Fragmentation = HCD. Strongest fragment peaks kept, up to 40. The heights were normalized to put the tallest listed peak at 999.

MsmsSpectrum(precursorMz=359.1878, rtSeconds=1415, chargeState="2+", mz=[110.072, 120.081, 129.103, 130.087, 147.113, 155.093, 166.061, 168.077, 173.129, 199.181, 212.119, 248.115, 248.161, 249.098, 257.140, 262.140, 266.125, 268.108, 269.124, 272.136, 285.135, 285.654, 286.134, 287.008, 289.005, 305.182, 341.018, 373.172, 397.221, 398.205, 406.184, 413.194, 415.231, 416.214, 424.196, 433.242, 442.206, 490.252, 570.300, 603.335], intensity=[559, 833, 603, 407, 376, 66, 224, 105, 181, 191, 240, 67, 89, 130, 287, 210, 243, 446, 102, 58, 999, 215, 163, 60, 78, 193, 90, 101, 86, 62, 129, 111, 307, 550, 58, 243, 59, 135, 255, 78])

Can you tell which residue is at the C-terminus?
K, lysine.

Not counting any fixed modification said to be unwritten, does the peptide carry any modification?
No, nothing to report.

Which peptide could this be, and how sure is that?
FHQGTK
Assignment confidence: 98%
Other contenders: nothing close

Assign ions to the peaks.
b2	285.135
imm(F)	120.081
y1-H2O	129.103
imm(H)	110.072
y4-NH3	416.214
y1-NH3	130.087
y1	147.113
y4-H2O	415.231
a2	257.140
y5	570.300
y4	433.242
internal-HQ	266.125
y5++	285.654
y3	305.182
b5++	286.134
b3	413.194
y2	248.161
internal-HQGT	424.196

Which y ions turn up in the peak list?
y1, y2, y3, y4 and y5.

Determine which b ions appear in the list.
b2, b3 and b5.

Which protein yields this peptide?
Dihydropyrimidinase (DPYS, Q14117), residues 83 to 88.

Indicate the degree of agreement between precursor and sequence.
+0.7 ppm, based on a calculated m/z of 359.1876.